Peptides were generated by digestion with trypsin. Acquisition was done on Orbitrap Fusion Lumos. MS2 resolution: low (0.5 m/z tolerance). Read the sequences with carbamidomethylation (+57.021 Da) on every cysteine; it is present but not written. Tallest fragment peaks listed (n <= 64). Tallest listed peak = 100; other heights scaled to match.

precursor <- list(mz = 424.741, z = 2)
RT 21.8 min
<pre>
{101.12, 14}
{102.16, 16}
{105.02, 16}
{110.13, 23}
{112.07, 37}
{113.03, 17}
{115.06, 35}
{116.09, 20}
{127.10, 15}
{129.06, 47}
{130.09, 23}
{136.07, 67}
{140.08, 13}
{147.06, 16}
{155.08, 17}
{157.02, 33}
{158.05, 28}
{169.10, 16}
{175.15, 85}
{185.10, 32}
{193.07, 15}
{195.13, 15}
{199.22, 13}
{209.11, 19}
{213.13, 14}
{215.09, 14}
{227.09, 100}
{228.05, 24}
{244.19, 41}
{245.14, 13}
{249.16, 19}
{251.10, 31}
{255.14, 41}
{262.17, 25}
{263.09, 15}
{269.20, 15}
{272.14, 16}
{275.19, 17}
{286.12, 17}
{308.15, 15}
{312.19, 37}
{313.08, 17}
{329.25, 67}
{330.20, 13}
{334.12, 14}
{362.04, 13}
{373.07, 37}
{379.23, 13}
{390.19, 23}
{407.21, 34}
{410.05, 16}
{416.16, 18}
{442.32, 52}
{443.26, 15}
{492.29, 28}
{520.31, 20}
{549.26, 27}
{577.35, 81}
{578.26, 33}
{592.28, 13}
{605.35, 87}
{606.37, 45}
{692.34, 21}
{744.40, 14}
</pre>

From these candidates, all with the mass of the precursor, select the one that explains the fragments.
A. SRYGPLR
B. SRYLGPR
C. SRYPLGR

B (SRYLGPR).

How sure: fairly confident
What each peak is:
605.35	y5
175.15	y1
577.35	b5
136.07	Imm-Y
329.25	y3
442.32	y4
606.37	y5 isotope
244.19	b2
407.21	b3
578.26	b5 isotope
390.19	b3-NH3
520.31	b4
272.14	y2
443.26	y4 isotope
744.40	y6-NH3
379.23	a3